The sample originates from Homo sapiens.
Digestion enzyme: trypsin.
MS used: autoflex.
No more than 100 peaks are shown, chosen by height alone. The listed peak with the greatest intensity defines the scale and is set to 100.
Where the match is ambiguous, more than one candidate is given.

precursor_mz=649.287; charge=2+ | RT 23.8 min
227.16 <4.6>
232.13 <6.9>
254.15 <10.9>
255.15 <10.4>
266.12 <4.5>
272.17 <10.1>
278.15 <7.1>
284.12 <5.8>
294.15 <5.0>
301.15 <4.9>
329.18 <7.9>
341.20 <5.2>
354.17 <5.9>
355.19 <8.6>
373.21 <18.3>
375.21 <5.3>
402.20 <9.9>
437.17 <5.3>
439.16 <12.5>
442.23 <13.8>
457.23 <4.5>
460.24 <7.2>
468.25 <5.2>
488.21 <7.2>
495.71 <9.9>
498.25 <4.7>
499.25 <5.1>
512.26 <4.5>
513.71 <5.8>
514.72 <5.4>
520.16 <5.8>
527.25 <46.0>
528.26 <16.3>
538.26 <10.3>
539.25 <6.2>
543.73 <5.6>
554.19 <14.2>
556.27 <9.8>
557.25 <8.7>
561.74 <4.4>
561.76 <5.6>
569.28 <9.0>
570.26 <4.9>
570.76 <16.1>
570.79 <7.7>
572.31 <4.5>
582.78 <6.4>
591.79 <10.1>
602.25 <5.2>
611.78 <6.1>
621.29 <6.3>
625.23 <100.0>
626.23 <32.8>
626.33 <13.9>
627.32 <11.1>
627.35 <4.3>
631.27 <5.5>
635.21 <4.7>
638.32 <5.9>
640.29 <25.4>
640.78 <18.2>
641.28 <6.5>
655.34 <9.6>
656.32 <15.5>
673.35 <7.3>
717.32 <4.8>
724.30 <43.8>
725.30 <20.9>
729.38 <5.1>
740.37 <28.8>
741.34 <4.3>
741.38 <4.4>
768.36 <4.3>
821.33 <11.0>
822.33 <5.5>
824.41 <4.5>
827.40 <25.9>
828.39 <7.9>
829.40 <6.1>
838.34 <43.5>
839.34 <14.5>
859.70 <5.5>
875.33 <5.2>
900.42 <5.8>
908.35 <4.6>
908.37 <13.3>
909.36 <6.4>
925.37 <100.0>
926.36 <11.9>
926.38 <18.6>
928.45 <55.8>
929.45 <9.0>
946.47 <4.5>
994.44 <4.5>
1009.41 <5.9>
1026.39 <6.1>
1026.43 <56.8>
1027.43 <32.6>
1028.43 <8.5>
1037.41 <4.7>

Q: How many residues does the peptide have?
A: It has 12 residues.

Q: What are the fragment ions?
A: y2 272.17 | y3 439.16 | y4 554.19 | y5 625.23 | y6 724.30 | y7 838.34 | y8 925.37 | y9^2 513.71 | y10^2 570.26 | b4 373.21 | b5 460.24 | b7 673.35 | b10 1026.43 | y3-98 341.20 | y5-98 527.25 | y6-98 626.33 | y7-98 740.37 | y7-17 821.33 | y8-98 827.40 | y8-17 908.35 | y10-17^2 561.74 | y11-18^2 611.78 | b3-18 254.15 | b4-18 355.19 | b5-18 442.23 | b6-18 556.27 | b6-17 557.25 | b7-18 655.34 | b7-17 656.32 | b10-98 928.45 | b10-17 1009.41 | p-18^2 640.29 | p-17^2 640.78 | SNV internal 301.15 | TSNV internal 402.20 | y5+i 626.23 | p-17^2+i 641.28 | y6+i 725.30 | y7-17+i 822.33 | y7+i 839.34 | y8+i 926.38 | b10-98+i 929.45 | b10+i 1027.43 | b10+2i 1028.43

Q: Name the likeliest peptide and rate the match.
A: GTLTSNVADS[Phospho]PR - confident, 99%

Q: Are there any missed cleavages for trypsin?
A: None.